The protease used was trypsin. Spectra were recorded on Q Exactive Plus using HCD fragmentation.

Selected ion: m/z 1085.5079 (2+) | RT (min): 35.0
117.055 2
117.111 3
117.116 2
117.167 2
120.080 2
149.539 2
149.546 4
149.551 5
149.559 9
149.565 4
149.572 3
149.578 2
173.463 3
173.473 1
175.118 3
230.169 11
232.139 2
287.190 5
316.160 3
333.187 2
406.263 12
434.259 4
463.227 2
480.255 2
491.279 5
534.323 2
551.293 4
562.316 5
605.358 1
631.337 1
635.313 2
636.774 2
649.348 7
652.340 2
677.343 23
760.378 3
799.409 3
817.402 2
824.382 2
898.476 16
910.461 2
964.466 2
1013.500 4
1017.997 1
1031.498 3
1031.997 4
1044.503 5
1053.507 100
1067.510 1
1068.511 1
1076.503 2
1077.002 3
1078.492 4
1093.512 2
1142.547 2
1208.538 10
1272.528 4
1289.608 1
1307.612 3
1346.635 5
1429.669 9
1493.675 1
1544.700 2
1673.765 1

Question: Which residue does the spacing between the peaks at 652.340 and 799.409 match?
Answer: The separation is 147.069, consistent with phenylalanine (F) at residue mass 147.068.

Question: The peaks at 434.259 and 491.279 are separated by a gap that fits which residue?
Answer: Here the gap is 57.020, a match for glycine (G) with its residue mass of 57.021.

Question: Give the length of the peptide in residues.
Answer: 18 amino acid residues.

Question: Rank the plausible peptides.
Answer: [+229.1629]-GFGADM[+15.9949]GFEDVFTAFTGR 0.99

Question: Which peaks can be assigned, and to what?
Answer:
120.08: imm(F)
175.12: y1
230.17: whole tag
232.14: y2
287.19: b1
316.16: y3-NH3
333.19: y3
406.26: a2
434.26: b2
463.23: y4-NH3
480.26: y4
491.28: b3
534.32: a4
551.29: y5
562.32: b4
635.31: y6-NH3
649.35: a5
652.34: y6
677.34: b5
760.38: b6-CH4SO
799.41: y7
817.40: b7-CH4SO
824.38: b6
898.48: y8
964.47: b8-CH4SO
1013.50: y9
1053.51: precursor-CH4SO(2+)
1076.50: precursor-H2O(2+)
1077.00: precursor-NH3(2+)
1093.51: b9-CH4SO
1142.55: y10
1208.54: b10-CH4SO
1272.53: b10
1289.61: y11
1307.61: b11-CH4SO
1346.64: y12
1429.67: y13-CH4SO
1493.68: y13
1544.70: y14-CH4SO

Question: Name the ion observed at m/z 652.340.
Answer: The identity of the m/z 652.340 peak is y6: the last 6 residues (TAFTGR), charge 1+.

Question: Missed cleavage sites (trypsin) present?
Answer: The peptide contains none.